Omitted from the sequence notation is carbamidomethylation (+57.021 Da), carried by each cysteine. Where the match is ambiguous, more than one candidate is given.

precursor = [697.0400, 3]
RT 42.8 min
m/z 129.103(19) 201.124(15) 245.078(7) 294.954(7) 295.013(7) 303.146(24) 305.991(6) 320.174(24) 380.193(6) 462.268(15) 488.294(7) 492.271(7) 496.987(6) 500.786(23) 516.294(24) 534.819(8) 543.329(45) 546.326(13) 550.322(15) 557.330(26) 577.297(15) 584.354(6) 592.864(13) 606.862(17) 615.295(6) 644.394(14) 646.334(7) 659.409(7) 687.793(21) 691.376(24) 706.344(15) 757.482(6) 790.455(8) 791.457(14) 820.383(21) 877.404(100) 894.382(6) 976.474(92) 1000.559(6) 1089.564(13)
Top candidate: YRPVKLNEIVGNEDTVSR (prob. 0.90)
PTMs: none
Molecular formula: C90H149N27O30
Matched intensity: 68%
Cleavages seen: 11 of 17
Protein match: Replication factor C subunit 2 (RFC2, P35250)
Stretches of unproven order: Y1-R2, P3-V4, N7-E8, T15-R18
Fragment ions:
877.40 y8
976.47 y9
557.33 b9^2
320.17 b2
516.29 b4
303.15 b2-NH3
691.38 parent-NH3^3
500.79 b8^2
820.38 y7
606.86 b10^2
577.30 y5
462.27 y4
706.34 y6
201.12 int TV
644.39 b5
1089.56 y10
245.08 int ED
492.27 b8-NH3^2
1000.56 b8
757.48 b6

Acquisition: The sample derives from Homo sapiens. Protein cleavage by trypsin. How were the ions fragmented? By HCD.